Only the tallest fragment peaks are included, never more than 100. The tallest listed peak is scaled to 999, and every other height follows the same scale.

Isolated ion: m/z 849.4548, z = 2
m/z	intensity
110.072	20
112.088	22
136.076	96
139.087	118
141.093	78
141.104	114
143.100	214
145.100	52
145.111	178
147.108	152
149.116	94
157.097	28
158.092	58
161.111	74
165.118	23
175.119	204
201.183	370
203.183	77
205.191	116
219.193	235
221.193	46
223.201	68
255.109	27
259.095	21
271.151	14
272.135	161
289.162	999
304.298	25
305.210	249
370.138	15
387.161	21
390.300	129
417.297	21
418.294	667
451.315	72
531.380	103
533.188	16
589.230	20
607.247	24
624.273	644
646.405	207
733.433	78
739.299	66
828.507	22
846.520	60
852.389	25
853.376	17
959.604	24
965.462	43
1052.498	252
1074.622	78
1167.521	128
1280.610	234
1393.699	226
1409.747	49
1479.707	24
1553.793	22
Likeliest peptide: [+304.2054]-ILDSLLDGYDNR (prob. 99%)
Modified residues: an iTRAQ 8-plex tag on the N-terminus
Monoisotopic mass: 1696.8939 Da
Precursor mass error: +0.7 ppm
Backbone bonds with an ion: 9 of 11
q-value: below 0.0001
Measured neutral mass: 1696.895 Da
Stretches of unproven order: G8-D10
Peaks accounted for: 112.088: immonium R-NH3, 136.076: immonium Y, 158.092: y1-NH3, 175.119: y1, 271.151: y2-H2O, 272.135: y2-NH3, 289.162: y2, 305.210: cleaved tag, 387.161: y3-NH3, 390.300: a1, 418.294: b1, 531.380: b2, 607.247: y5-NH3, 624.273: y5, 646.405: b3, 733.433: b4, 739.299: y6, 828.507: b5-H2O, 846.520: b5, 852.389: y7, 959.604: b6, 965.462: y8, 1052.498: y9, 1074.622: b7, 1167.521: y10, 1280.610: y11, 1409.747: b10

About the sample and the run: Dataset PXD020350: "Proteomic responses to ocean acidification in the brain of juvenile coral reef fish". Organism: Acanthochromis polyacanthus. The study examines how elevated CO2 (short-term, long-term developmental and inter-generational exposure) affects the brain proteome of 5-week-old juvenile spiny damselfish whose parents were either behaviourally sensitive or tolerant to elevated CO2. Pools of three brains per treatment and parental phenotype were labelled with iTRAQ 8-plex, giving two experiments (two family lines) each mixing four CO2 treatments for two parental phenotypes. Conditions of this sample: material: whole brain; time: juvenile, 5 weeks old; extract: protein, tryptic peptides, SCX fractionated; mixed channels: control and elevated CO2 (short-term, long-term, inter-generational) for sensitive and tolerant parental phenotypes. Digested with trypsin. Data acquired on Q Exactive HF.